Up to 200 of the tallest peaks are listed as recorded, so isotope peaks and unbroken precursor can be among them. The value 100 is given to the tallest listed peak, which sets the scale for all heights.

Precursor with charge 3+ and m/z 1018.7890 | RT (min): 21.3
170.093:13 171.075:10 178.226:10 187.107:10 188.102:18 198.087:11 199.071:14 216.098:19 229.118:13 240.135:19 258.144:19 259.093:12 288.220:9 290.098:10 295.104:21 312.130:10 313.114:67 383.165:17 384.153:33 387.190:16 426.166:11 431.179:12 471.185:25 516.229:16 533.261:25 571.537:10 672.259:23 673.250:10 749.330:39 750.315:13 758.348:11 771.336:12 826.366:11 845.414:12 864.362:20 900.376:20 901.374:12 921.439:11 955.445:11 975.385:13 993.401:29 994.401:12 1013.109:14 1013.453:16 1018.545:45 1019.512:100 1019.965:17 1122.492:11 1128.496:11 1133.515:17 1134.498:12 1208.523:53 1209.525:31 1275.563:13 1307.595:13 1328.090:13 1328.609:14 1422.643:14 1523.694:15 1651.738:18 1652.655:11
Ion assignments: 187.107 internal-VS, 188.102 a2, 198.087 b2-18, 199.071 b2-17, 216.098 b2, 229.118 internal-VE, 258.144 y2-18, 259.093 internal-EE, 290.098 internal-SSD, 312.130 b3-18, 313.114 b3-17, 383.165 b4-18, 384.153 b4-17, 387.190 y3-18, 431.179 internal-SDVE, 471.185 b5-17, 516.229 y4-17, 533.261 y4, 672.259 b7-18, 673.250 b7-17, 749.330 y6, 771.336 b8-18, 826.366 y14^2, 864.362 y7, 900.376 b9-18, 901.374 b9-18 M+1, 975.385 y8-18, 993.401 y8, 994.401 y8 M+1, 1013.109 p-17^3, 1128.496 b11-18, 1133.515 y19^2, 1208.523 y10, 1209.525 y10 M+1, 1275.563 y22-17^2, 1307.595 y11, 1651.738 y14
Rank 1: QSNASSDVEVEEKETNVSKEDTDQEEK, 90%
Modifications: none
Theoretical neutral mass: 3053.3433 Da
Intensity explained: 63%
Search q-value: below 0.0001
From protein: PC4 and SFRS1-interacting protein (Psip1, Q99JF8)
Protein positions: 101-127
Protein's organism: Mus musculus
Observed mass: 3053.345 Da

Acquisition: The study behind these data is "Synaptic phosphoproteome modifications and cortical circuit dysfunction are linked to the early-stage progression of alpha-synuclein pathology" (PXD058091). The sample under study is from Mus musculus. Sample details: strain: C57; material: sensorimotor cortex homogenate; treatment: alpha-synuclein preformed fibrils; time: 3 months post-injection; extract: phosphopeptide enrichment (PolyMAC). Digest: trypsin. Fragmentation by HCD; spectra measured on Orbitrap Fusion Lumos.